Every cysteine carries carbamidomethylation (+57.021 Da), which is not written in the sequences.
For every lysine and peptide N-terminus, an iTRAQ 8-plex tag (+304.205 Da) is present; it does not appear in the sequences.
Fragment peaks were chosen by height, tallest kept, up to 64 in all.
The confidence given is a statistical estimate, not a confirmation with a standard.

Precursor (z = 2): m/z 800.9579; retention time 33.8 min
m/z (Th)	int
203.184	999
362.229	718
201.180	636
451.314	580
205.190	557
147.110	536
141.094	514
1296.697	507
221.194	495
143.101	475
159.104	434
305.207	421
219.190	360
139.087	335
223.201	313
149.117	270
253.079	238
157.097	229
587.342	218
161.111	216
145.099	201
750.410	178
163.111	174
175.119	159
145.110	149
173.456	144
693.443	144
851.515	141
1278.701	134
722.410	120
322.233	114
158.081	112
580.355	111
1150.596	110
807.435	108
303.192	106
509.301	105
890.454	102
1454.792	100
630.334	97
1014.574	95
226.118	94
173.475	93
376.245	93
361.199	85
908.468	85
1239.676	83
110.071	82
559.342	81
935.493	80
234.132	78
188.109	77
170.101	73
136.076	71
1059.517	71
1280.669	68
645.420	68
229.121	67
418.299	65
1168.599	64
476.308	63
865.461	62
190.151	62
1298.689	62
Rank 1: GPQYGTLEK
Reliability: 0.99
PTMs: only the fixed ones; Formula: C58[13C]14H117N17[15N]2O21; Theoretical neutral mass: 1599.9082 Da; Error: -4.3 ppm; Matched intensity: 22%; Backbone bonds with an ion: 7 of 8; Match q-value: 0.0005; Observed mass: 1599.901 Da
Fragment matches: {"136.076": "immonium Y", "362.229": "b1", "451.314": "y1", "559.342": "a3", "580.355": "y2", "587.342": "b3", "693.443": "y3", "722.410": "a4", "750.410": "b4", "807.435": "b5", "851.515": "y5", "890.454": "b6-H2O", "908.468": "b6", "1014.574": "y6", "1150.596": "b8", "1239.676": "y8"}

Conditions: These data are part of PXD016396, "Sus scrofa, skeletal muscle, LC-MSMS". Organism: Sus scrofa domesticus. Protease for the digest: trypsin. Acquisition: HCD on Orbitrap Fusion.